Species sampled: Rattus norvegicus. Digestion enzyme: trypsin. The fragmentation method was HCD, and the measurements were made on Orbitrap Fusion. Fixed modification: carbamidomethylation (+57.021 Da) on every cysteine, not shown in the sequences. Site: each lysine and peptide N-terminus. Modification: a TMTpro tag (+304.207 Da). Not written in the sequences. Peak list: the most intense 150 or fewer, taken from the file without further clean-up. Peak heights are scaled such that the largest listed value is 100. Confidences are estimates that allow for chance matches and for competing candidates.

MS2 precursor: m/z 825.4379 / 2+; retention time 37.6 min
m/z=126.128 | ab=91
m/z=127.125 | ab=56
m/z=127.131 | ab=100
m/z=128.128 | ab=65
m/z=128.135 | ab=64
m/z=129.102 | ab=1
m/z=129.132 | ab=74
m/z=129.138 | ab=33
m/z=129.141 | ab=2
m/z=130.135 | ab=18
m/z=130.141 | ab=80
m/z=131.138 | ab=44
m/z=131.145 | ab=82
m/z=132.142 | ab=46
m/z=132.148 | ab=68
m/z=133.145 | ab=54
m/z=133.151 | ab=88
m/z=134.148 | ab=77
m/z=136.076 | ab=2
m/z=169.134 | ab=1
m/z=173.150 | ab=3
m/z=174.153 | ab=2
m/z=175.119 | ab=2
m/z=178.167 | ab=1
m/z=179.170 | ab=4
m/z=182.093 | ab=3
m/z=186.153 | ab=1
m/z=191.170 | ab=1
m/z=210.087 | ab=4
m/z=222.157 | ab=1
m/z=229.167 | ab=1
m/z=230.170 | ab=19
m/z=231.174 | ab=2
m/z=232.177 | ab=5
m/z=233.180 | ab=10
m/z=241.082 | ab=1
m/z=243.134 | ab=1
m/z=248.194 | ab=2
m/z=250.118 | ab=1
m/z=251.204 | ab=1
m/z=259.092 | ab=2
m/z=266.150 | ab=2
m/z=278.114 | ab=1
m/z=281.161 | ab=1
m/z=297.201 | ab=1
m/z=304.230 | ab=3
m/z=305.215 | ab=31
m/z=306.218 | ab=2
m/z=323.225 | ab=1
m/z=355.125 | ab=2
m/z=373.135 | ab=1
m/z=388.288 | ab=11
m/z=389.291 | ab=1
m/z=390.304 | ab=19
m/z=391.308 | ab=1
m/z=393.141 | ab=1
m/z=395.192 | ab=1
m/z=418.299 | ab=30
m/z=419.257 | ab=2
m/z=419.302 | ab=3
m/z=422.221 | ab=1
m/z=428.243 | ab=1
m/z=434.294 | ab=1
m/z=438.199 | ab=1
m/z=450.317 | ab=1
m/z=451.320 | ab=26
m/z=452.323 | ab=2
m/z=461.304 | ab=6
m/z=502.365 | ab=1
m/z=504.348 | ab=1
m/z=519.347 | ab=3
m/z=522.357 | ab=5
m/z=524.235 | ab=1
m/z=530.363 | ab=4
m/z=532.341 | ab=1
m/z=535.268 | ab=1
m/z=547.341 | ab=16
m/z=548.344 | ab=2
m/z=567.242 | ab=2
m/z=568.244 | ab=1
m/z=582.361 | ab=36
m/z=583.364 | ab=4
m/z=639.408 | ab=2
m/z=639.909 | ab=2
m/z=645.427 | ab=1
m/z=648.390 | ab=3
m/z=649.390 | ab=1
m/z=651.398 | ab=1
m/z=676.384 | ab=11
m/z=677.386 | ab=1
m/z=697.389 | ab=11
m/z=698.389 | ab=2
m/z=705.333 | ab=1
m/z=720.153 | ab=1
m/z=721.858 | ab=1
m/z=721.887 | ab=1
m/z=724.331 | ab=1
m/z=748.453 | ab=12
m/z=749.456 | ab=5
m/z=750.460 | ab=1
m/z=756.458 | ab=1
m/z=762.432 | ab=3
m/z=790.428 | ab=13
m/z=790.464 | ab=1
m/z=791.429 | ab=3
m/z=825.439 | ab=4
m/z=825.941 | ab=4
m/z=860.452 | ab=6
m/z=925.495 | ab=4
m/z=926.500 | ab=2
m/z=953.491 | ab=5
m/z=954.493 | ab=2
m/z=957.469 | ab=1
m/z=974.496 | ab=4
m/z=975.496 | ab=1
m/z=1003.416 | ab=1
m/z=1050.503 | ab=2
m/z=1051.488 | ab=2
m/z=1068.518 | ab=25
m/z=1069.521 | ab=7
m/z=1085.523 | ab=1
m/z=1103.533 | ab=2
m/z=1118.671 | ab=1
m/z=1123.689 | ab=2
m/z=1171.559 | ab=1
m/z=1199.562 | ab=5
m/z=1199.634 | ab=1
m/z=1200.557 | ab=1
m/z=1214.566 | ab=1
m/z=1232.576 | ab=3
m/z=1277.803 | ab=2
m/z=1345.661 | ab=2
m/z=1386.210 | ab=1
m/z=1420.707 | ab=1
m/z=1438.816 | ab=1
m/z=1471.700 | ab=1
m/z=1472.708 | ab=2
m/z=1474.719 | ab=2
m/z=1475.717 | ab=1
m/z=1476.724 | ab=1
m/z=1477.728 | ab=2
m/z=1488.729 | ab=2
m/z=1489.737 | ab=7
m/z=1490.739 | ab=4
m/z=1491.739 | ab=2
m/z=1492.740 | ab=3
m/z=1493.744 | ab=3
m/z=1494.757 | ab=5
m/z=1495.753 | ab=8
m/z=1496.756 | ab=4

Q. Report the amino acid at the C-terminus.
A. K (lysine).

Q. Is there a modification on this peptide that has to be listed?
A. Nope.

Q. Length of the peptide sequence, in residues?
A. The peptide is 8 residues long.

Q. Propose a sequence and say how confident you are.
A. LEENYDMK
Confidence: 99%

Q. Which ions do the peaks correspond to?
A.
126.128,reporter
127.125,reporter
127.131,reporter
128.128,reporter
128.135,reporter
129.132,reporter
129.138,reporter
129.141,reporter
130.135,reporter
130.141,reporter
131.138,reporter
131.145,reporter
132.142,reporter
132.148,reporter
133.145,reporter
133.151,reporter
134.148,reporter
136.076,Imm-Y
241.082,EE-H2O internal
250.118,NY-CO internal
259.092,EE internal
278.114,NY internal
305.215,tag ion
306.218,tag ion isotope
355.125,EEN-H2O internal
373.135,EEN internal
390.304,a1
391.308,a1 isotope
393.141,NYD internal
418.299,b1
419.302,b1 isotope
434.294,y1-NH3
451.320,y1
452.323,y1 isotope
519.347,a2
547.341,b2
548.344,b2 isotope
582.361,y2
583.364,y2 isotope
648.390,a3
649.390,a3 isotope
676.384,b3
677.386,b3 isotope
697.389,y3
698.389,y3 isotope
762.432,a4
790.428,b4
791.429,b4 isotope
825.439,precursor++
825.941,precursor++ isotope
860.452,y4
925.495,a5
926.500,a5 isotope
953.491,b5
954.493,b5 isotope
957.469,y5-NH3
974.496,y5
975.496,y5 isotope
1050.503,b6-H2O
1051.488,b6-NH3
1068.518,b6
1069.521,b6 isotope
1085.523,y6-H2O
1103.533,y6
1171.559,a7
1199.562,b7
1200.557,b7 isotope
1214.566,y7-H2O
1232.576,y7

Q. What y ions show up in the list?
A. y1, y2, y3, y4, y5, y6 and y7.

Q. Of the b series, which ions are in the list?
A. b1, b2, b3, b4, b5, b6 and b7.

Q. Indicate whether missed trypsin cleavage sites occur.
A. No, none.